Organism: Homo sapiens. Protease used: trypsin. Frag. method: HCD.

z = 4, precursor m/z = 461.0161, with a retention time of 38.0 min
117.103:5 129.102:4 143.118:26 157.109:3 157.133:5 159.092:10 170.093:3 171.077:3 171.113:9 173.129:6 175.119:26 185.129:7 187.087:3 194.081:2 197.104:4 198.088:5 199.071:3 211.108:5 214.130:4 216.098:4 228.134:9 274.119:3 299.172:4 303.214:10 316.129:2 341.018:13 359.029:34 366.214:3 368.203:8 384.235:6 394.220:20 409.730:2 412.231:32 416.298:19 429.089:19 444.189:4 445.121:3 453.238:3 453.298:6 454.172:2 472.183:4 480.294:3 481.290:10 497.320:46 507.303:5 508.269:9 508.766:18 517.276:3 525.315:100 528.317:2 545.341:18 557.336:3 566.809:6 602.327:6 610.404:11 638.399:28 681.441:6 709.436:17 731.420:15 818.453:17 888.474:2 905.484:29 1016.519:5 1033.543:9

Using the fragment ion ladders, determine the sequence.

For the precursor at m/z 461.0161 in charge state 4+, the neutral mass is 1840.035 Da.

y ladder, starting at 19.018 for water plus a proton, read from the C-terminus:
y1 175.119: +156.101 = R
y2 303.214: +128.095 = K
y3 416.298: +113.084 = L/I
y4 545.341: +129.043 = E
y5 731.420: +186.079 = W
y6 818.453: +87.033 = S
y7 905.484: +87.031 = S
y8 1033.543: +128.059 = Q
Beyond the last y ion, up to the whole peptide (MH+): 807.50 = residues left unassigned

Stepping through the b ions from the N-terminus, beginning from a proton (1.007):
b2 214.130: +213.123 = maybe G + R, or N + V; order not shown
b4 412.231: +198.101 = maybe P + T; order not shown
b5 525.315: +113.084 = L/I
b6 638.399: +113.084 = L/I
b7 709.436: +71.037 = A

The complement of y 1033.543 lies 99.07 from b 709.436: V

Result: (213.123 Da)(198.101 Da)LLAVQSSWELKR, incomplete where a mass is shown. Mass does not tell L from I, so L stands for either.

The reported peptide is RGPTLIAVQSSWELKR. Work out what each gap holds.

213.123: RG, 213.123 by calculation
198.101: PT, 198.100 by calculation
The peptide's calculated mass is 1840.032 Da.

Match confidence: 0.99
Identified fragments: 143.118 [int AV-28]; 157.109 [y1-18]; 157.133 [int IA-28]; 159.092 [immonium W]; 171.113 [int AV]; 175.119 [y1]; 185.129 [int IA]; 197.104 [b2-17]; 198.088 [int QS-18]; 214.130 [b2]; 216.098 [int QS]; 228.134 [int VQ]; 274.119 [int SW]; 299.172 [int AVQ]; 303.214 [y2]; 316.129 [int WE]; 366.214 [y5(2+)]; 384.235 [a4]; 394.220 [b4-18]; 409.730 [y6(2+)]; 412.231 [b4]; 416.298 [y3]; 497.320 [a5]; 507.303 [b5-18]; 508.269 [y8-18(2+)]; 508.766 [y8-17(2+)]; 517.276 [y8(2+)]; 525.315 [b5]; 528.317 [y4-17]; 545.341 [y4]; 566.809 [y9(2+)]; 602.327 [y10(2+)]; 610.404 [a6]; 638.399 [b6]; 681.441 [a7]; 709.436 [b7]; 731.420 [y5]; 818.453 [y6]; 905.484 [y7]; 1016.519 [y8-17]; 1033.543 [y8]